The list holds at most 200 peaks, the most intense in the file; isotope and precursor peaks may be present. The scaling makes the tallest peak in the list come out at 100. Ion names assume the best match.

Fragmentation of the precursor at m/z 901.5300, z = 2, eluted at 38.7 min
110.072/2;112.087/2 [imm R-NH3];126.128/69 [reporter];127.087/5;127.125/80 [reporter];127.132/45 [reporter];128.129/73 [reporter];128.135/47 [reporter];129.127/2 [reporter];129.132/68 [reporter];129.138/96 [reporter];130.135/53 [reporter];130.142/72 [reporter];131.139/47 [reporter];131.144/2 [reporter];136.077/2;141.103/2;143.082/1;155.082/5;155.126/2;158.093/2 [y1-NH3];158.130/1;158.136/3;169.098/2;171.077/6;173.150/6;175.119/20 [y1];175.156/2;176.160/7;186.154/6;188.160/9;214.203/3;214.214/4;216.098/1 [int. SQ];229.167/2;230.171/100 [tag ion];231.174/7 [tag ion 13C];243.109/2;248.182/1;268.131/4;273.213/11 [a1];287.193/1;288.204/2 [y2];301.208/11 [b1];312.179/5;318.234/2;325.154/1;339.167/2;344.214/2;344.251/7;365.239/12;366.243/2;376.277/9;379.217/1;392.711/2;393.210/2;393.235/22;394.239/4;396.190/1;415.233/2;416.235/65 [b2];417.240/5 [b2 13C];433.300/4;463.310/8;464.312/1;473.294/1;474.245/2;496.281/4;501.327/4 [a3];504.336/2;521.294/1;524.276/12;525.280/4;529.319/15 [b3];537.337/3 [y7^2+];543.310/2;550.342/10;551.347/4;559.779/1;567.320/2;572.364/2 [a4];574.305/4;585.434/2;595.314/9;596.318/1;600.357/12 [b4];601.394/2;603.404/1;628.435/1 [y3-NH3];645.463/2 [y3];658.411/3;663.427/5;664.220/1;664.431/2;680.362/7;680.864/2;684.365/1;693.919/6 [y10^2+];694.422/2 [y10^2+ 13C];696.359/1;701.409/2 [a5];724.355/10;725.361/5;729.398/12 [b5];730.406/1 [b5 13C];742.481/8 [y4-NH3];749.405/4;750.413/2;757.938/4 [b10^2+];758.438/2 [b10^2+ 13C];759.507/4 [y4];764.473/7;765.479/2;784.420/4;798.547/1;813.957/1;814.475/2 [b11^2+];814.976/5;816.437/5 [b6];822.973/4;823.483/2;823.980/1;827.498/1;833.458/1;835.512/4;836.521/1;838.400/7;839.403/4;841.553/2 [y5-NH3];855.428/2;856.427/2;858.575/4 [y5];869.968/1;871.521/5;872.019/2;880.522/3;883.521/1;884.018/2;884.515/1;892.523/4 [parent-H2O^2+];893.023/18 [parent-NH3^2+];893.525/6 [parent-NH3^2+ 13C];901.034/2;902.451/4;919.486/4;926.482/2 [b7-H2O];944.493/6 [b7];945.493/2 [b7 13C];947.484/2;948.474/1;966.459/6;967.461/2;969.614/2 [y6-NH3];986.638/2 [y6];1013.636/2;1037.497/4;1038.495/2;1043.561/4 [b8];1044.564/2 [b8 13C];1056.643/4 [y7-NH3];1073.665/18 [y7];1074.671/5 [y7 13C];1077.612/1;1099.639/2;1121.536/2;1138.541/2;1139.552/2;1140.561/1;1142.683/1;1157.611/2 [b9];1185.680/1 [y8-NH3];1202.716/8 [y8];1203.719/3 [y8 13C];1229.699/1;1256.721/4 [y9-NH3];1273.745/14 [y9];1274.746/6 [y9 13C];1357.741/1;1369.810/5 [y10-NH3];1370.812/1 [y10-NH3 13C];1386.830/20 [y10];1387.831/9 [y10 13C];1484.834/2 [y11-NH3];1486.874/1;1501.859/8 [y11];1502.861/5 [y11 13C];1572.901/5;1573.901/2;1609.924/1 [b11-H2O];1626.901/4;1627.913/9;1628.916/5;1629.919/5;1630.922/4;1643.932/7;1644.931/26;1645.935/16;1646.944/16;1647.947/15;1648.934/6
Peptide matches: {"(tmt)-ADIAESQVNK(tmt)LR": "firm"}
Molecular formula: C72[13C]8H138N20[15N]2O24 | Theoretical neutral mass: 1801.0463 Da | Share of listed intensity explained: 69% | Cleavages seen: 11 of 11 | Measured neutral mass: 1801.045 Da | Residues the ladder does not order: none

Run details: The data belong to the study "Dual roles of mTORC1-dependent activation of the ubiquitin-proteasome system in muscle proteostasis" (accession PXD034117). The sample was sourced from Mus musculus. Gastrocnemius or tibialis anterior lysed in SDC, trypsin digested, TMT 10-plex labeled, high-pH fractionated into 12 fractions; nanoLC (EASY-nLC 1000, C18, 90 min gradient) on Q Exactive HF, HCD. Experimental condition: material: skeletal muscle. Digested with trypsin. Measurements were performed with Q Exactive HF as the instrument.